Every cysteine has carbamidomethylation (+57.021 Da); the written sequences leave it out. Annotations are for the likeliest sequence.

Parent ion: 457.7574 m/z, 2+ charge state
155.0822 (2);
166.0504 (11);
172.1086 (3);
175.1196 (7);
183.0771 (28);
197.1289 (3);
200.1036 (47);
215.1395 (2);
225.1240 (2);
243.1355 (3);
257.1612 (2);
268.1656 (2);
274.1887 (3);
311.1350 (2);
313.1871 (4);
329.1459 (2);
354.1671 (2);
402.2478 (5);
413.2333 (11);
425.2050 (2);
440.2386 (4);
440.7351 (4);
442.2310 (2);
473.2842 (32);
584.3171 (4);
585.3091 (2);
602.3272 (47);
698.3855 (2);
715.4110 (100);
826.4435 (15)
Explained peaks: y1 at 175.1196, y2 at 274.1887, y3 at 402.2478, y4 at 473.2842, y5 at 602.3272, y6 at 715.4110, b2 at 200.1036, b3 at 313.1871, b4 at 442.2310, y2-NH3 at 257.1612, y5-H2O at 584.3171, y6-NH3 at 698.3855, y7-NH3 at 826.4435, y7-H2O 2+ at 413.2333, b2-NH3 at 183.0771, b4-NH3 at 425.2050, a2 at 172.1086, int LE-CO at 215.1395, int LE-H2O at 225.1240, int LE at 243.1355, int EAQ-H2O at 311.1350, int EAQ at 329.1459
Peptide call: AQLEAQVR 0.99
Molecular formula: C38H67N13O13; Calculated monoisotopic mass: 913.4981 Da; Matched intensity: 92%; Source protein: Protein FAM9A (FAM9A, Q8IZU1); Location: 58-65; Measured neutral mass: 913.500 Da; Order taken from the database: A1-Q2

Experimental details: The sample was taken from Homo sapiens. enzyme=trypsin. Frag. method: HCD.